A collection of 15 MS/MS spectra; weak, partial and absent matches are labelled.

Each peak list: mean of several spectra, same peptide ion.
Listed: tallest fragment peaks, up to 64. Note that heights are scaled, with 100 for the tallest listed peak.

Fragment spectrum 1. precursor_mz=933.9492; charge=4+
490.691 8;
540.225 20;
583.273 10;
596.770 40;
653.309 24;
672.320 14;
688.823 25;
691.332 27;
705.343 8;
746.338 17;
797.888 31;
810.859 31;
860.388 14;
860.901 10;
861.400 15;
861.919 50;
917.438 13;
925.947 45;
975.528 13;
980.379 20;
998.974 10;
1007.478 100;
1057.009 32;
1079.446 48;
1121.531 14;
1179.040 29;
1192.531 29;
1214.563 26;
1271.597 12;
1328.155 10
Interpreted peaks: 975.528 [y8], 691.332 [y11++], 797.888 [y13++], 861.919 [y14++], 925.947 [y15++], 1007.478 [y16++], 1057.009 [y17++], 1121.531 [y18++], 1179.040 [y19++], 1214.563 [y20++], 980.379 [b7], 490.691 [b7++], 1079.446 [b8], 540.225 [b8++], 1192.531 [b9], 596.770 [b9++], 653.309 [b10++], 688.823 [b11++], 746.338 [b12++], 810.859 [b13++], 860.388 [b14++], 917.438 [y15-NH3++], 998.974 [y16-NH3++], 860.901 [b14++ 13C], 861.400 [b14++ 13C2]
ID: YC(+57.02)YHENLVLLADEVYQQNVYQDERPFISAR [fairly confident]
Modified residues: carbamidomethylation on C2
Molecular formula: C167H246N44O52S
Residues whose order the peaks leave open: Y1-L7, N18-V19, Y20-D22, E23-R30

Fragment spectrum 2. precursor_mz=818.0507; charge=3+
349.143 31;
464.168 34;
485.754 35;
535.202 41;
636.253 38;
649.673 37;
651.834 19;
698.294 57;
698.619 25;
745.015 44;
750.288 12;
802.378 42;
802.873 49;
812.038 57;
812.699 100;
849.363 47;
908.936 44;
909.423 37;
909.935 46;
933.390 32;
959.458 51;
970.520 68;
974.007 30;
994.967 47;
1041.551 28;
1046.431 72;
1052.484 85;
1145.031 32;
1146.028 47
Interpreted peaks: 970.520 [y8], 485.754 [y8++], 1041.551 [y9], 651.834 [y12++], 802.378 [y15++], 908.936 [y17++], 959.458 [y18++], 994.967 [y19++], 1052.484 [y20++], 1145.031 [y22++], 349.143 [b3], 464.168 [b4], 535.202 [b5], 636.253 [b6], 750.288 [b7], 849.363 [b8], 812.038 [parent-H2O+++], 802.873 [y15++ 13C], 909.423 [y17++ 13C], 909.935 [y17++ 13C2]
ID: YGQDATNVGDEGGFAPNIQENKK [fairly confident]
Modified residues: none
Molecular formula: C104H158N30O39
Residues whose order the peaks leave open: G2-Q3, G9-E11, G12-F14, P16-K23

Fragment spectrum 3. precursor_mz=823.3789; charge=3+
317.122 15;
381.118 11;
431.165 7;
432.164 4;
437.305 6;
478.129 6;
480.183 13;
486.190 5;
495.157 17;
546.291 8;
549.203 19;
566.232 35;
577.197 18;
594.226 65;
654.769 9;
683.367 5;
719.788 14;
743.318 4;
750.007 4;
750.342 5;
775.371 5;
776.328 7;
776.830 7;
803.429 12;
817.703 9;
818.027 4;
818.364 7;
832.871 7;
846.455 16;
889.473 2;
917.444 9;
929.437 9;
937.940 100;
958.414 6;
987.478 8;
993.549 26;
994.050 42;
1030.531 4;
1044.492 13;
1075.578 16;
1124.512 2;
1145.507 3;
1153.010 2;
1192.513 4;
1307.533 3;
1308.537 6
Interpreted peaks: 743.318 [y6], 958.414 [y8], 1192.513 [y10], 1307.533 [y11], 719.788 [y12++], 776.328 [y13++], 832.871 [y14++], 937.940 [y16++], 987.478 [y17++], 1044.492 [y18++], 1124.512 [y19++], 750.007 [y19+++], 1153.010 [y20++], 381.118 [b3], 495.157 [b4], 594.226 [b5], 917.444 [b8], 1030.531 [b9], 929.437 [y16-NH3++], 478.129 [b4-NH3], 577.197 [b5-NH3], 566.232 [a5], 817.703 [parent-NH3+++], 431.165 [internal GC(+57.02)NV], 437.305 [internal PLLL], 683.367 [internal PLLLMN(+0.98)], 432.164 [internal GC(+57.02)NV 13C], 750.342 [y19+++ 13C], 776.830 [y13++ 13C], 818.027 [parent-NH3+++ 13C], 818.364 [parent-NH3+++ 13C2]
ID: YGC(+57.02)NVPLLLMN(+0.98)SFNTHDDTQK [confident]
Modified residues: carbamidomethylation on C3 and deamidation on N11
Molecular formula: C106H162N28O36S2
Residues whose order the peaks leave open: P6-L7, S12-F13, N14-T15, H16-K21

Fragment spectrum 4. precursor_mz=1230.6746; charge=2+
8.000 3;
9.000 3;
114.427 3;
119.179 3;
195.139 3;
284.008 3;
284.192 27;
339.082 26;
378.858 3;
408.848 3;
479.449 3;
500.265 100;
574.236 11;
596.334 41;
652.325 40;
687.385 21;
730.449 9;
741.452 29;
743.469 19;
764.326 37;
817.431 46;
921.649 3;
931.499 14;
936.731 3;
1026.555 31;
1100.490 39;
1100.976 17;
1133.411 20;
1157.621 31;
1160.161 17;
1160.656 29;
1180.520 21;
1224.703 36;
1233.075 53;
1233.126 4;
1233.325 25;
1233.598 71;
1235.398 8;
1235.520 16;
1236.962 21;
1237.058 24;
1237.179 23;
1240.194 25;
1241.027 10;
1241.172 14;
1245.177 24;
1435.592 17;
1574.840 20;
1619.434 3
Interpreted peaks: 931.499 [y9], 500.265 [b5], 741.452 [b7], 1026.555 [b10], 1224.703 [b12], 1157.621 [b23++], 817.431 [y8-NH3], 284.192 [internal GII]
ID: VETGIIKPGMVVTFGPSGLTTEVK [fairly confident]
Modified residues: none
Molecular formula: C111H186N26O34S
Residues whose order the peaks leave open: V1-I5, I6-K7, P8-M10, T13-G15, P16-V23

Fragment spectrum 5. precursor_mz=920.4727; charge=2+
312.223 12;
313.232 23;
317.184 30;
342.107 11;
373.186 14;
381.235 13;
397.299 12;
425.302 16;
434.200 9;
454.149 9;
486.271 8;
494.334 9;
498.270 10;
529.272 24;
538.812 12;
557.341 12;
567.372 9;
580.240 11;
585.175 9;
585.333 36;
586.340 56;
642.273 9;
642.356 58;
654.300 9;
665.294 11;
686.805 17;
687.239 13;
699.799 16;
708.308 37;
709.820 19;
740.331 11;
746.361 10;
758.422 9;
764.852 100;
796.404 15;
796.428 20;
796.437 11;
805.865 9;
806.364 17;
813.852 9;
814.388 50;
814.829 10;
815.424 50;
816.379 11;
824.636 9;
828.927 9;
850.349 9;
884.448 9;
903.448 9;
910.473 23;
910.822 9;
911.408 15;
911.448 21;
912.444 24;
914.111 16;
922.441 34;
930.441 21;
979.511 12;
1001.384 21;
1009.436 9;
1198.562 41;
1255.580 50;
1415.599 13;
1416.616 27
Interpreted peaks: 317.184 [y3], 586.340 [y6], 758.422 [y8], 815.424 [y9], 930.441 [y10], 1198.562 [y13], 1255.580 [y14], 1415.599 [y15], 708.308 [y15++], 764.852 [y16++], 814.388 [y17++], 312.223 [b3], 425.302 [b4], 585.333 [b5], 642.356 [b6], 796.437 [b8], 910.473 [b9], 912.444 [y10-H2O], 699.799 [y15-NH3++], 805.865 [y17-NH3++], 557.341 [a5], 911.448 [parent-H2O++], 373.186 [internal VIC(+57.02)], 486.271 [internal LVIC(+57.02)], 806.364 [y17-NH3++ 13C]
ID: VLVIC(+57.02)GPGNN(+0.98)GGDGLVAAR [confident]
Modified residues: carbamidomethylation on C5 and deamidation on N10
Molecular formula: C77H130N24O26S
Residues whose order the peaks leave open: V1-L2, P7-G8, G12-D13, G14-V16, A17-R19

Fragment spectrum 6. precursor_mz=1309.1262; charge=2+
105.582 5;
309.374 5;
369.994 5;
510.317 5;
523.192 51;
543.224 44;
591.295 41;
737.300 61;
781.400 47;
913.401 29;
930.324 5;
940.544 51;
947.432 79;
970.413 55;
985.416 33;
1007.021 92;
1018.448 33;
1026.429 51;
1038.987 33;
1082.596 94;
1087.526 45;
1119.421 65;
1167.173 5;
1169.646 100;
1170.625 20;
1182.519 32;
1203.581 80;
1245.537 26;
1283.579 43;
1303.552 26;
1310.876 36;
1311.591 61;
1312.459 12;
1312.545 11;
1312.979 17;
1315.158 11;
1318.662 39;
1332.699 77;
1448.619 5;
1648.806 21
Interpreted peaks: 1082.596 [y10], 1169.646 [y11], 1332.699 [y12], 1648.806 [y16], 1087.526 [y22++], 543.224 [b6], 1026.429 [b12], 1448.619 [b16]
ID: VGDGDVGPNTGGMGAYSPAPIVTDELK [fairly confident]
Modified residues: none
Molecular formula: C112H177N29O41S
Residues whose order the peaks leave open: V1-D5, G7-G11, M13-A15, P18-K27

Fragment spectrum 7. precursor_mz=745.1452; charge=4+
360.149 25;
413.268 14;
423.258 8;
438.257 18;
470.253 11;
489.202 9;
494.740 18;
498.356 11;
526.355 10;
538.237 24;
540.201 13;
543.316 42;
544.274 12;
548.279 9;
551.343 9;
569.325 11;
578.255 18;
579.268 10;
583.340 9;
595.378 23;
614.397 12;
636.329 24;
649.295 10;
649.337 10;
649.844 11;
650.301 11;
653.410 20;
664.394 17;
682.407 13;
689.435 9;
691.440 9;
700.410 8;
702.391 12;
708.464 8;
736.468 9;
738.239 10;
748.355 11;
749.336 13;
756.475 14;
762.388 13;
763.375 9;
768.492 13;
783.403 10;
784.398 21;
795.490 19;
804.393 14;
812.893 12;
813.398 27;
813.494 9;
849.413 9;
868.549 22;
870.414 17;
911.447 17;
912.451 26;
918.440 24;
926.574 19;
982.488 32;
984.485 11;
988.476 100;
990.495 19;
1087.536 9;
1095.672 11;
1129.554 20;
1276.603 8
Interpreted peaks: 578.255 [y4], 649.295 [y5], 762.388 [y6], 988.476 [y8], 494.740 [y8++], 1087.536 [y9], 544.274 [y9++], 649.337 [y11++], 812.893 [y14++], 918.440 [y16++], 413.268 [b4], 526.355 [b5], 700.410 [b7], 813.494 [b8], 926.574 [b9], 804.393 [y14-NH3++], 595.378 [b6-H2O], 682.407 [b7-H2O], 795.490 [b8-H2O], 498.356 [a5], 538.237 [internal PDDPL], 548.279 [internal PEIAH], 579.268 [y4 13C], 649.844 [y11++ 13C]
ID: VLLSISSLLTDPNPDDPLVPEIAHMYK [confident]
Modified residues: none
Molecular formula: C135H217N31O42S
Residues whose order the peaks leave open: V1-S4, T10-D11, P12-N13, P14-D16, P17-L18, P20-E21, H24-K27

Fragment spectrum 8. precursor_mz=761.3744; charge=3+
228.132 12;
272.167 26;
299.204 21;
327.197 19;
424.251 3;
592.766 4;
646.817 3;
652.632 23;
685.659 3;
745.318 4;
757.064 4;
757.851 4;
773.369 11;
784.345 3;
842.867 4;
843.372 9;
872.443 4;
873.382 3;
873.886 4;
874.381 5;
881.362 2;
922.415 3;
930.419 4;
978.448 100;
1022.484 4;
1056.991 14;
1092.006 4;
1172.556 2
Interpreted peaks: 272.167 [y2], 773.369 [y7], 872.443 [y8], 1172.556 [y10], 873.382 [y14++], 978.448 [y16++], 685.659 [y17+++], 1092.006 [y19++], 228.132 [b3], 327.197 [b4], 424.251 [b5], 299.204 [a4], 784.345 [internal PIEWEE], 873.886 [y14++ 13C], 874.381 [y14++ 13C2]
ID: VAGVPIEWEEHYVGTEVDPR [fairly confident]
Modified residues: none
Molecular formula: C103H152N26O33
Residues whose order the peaks leave open: A2-G3, E7-E10, H11-Y12, G14-D18, P19-R20

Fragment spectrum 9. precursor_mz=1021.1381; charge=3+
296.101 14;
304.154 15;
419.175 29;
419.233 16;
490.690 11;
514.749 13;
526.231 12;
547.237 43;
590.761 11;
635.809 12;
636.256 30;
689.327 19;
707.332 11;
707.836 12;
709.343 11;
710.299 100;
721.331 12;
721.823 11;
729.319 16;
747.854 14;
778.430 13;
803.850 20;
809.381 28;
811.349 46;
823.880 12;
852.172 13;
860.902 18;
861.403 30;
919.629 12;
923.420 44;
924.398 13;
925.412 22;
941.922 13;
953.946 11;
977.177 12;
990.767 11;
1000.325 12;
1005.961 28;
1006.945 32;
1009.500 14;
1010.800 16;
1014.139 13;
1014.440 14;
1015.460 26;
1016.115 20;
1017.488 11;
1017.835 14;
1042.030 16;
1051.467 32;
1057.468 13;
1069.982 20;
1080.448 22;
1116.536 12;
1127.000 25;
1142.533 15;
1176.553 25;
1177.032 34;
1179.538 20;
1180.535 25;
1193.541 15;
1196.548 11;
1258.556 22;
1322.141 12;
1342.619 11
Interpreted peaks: 304.154 [y2], 419.175 [y3], 547.237 [y4], 710.299 [y5], 809.381 [y6], 923.420 [y7], 1051.467 [y8], 526.231 [y8++], 1179.538 [y9], 1342.619 [y10], 721.331 [y11++], 490.690 [b7++], 941.922 [b15++], 1005.961 [b16++], 1069.982 [b17++], 1127.000 [b18++], 1176.553 [b19++], 1322.141 [b21++], 296.101 [a2], 1015.460 [parent-NH3+++], 721.823 [y11++ 13C], 1180.535 [y9 13C]
ID: YC(+57.02)YHENLVLLADEVYQQNVYQDER [fairly confident]
Modified residues: carbamidomethylation on C2
Molecular formula: C135H197N35O45S
Residues whose order the peaks leave open: Y1-L7, V8-E13, E23-R24

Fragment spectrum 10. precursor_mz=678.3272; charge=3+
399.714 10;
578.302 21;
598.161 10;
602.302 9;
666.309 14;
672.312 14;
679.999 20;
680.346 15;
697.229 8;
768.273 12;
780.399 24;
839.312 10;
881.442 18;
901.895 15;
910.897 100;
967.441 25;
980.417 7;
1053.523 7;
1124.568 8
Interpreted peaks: 578.302 [y6], 780.399 [y8], 881.442 [y9], 1053.523 [y11], 1124.568 [y12], 910.897 [y18++], 967.441 [y19++], 980.417 [b9], 901.895 [y18-H2O++], 672.312 [parent-H2O+++]
ID: VIDDDDHVAATTTTTATASK [fairly confident]
Modified residues: none
Molecular formula: C83H137N23O36
Residues whose order the peaks leave open: D3-V8, A10-T11, T15-K20

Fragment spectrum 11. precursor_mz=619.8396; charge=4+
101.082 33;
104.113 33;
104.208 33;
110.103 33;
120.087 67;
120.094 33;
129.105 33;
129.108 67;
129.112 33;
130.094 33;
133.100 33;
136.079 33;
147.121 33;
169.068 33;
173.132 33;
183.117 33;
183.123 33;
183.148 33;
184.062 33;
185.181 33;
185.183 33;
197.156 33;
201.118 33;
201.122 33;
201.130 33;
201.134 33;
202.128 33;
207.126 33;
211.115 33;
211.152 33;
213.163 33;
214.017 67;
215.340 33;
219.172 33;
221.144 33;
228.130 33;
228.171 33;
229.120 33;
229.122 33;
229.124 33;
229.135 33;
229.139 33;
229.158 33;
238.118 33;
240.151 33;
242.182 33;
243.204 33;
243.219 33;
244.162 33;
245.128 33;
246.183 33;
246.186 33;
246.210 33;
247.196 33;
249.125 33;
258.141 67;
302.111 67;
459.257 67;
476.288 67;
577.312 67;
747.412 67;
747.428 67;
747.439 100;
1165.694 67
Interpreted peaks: 246.183 [y2], 577.312 [y5], 747.428 [y7], 229.120 [b2], 129.105 [y1-H2O], 228.171 [y2-H2O], 229.158 [y2-NH3], 459.257 [y4-NH3], 201.122 [a2]
ID: VETGVIKPGM(+15.99)VVTFGPTGLTTEVK [tentative]

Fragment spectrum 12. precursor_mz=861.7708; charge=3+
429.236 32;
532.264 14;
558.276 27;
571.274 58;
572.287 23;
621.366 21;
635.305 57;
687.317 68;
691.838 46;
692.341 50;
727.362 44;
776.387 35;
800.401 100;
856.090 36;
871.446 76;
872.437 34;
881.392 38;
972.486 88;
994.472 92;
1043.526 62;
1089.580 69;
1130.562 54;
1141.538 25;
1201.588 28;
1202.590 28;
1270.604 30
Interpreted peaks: 429.236 [y5], 558.276 [y6], 687.317 [y7], 800.401 [y8], 871.446 [y9], 972.486 [y10], 1043.526 [y11], 1130.562 [y12], 1201.588 [y13], 532.264 [b5], 881.392 [b8], 994.472 [b9], 1141.538 [b10], 856.090 [parent-NH3+++], 872.437 [y9 13C], 1202.590 [y13 13C]
ID: YPGITYADLFQLASATAIEEAGGPK [confident]
Modified residues: none
Molecular formula: C118H179N27O38
Residues whose order the peaks leave open: Y1-T5, Y6-D8, Q11-L12, A21-K25

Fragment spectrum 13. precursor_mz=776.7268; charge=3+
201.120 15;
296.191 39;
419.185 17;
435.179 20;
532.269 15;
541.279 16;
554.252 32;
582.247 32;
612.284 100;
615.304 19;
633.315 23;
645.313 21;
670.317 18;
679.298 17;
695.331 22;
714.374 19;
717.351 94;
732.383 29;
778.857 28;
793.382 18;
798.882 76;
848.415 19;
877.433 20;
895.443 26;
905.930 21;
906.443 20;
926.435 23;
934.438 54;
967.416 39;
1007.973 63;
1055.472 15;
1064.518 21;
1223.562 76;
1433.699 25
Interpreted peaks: 541.279 [y4], 670.317 [y5], 926.435 [y7], 1055.472 [y8], 1223.562 [y10], 612.284 [y10++], 1433.699 [y12], 717.351 [y12++], 798.882 [y13++], 848.415 [y14++], 905.930 [y15++], 934.438 [y16++], 1007.973 [y17++], 1064.518 [y18++], 201.120 [b2], 633.315 [b6], 732.383 [b7], 895.443 [b8], 296.191 [b3-H2O], 615.304 [b6-H2O], 714.374 [b7-H2O], 877.433 [b8-H2O], 419.185 [internal FGDV], 435.179 [internal GDVY], 554.252 [internal PAEQQ], 906.443 [y15++ 13C]
ID: VTIFGDVYPLPAEQQEWAHK [confident]
Modified residues: none
Molecular formula: C109H158N26O31
Residues whose order the peaks leave open: V1-T2, P9-L10, P11-A12, W17-K20

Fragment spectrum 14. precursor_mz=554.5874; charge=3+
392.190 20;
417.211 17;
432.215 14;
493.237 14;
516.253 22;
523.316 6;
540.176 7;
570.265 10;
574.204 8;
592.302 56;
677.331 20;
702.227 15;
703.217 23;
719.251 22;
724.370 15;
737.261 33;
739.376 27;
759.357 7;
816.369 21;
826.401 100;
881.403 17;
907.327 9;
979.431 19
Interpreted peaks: 392.190 [y3], 493.237 [y4], 592.302 [y5], 739.376 [y6], 826.401 [y7], 737.261 [b6], 719.251 [b6-H2O]
ID: YNDENTVSFVTMNK [fairly confident]
Modified residues: none
Molecular formula: C71H108N18O26S
Residues whose order the peaks leave open: Y1-T6, M12-K14

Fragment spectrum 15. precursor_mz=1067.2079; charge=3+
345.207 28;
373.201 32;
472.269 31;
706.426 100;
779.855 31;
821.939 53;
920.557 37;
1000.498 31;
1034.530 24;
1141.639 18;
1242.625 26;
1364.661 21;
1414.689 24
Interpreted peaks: 706.426 [y6], 920.557 [y8], 821.939 [y14++], 373.201 [b4], 472.269 [b5], 345.207 [y6-NH3++]
ID: TTGIVMDSGDGVSHTVPIYEGYTLPHAILR [tentative]

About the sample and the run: Sampled organism(s): Zea mays. The peptide ions were fragmented by CID.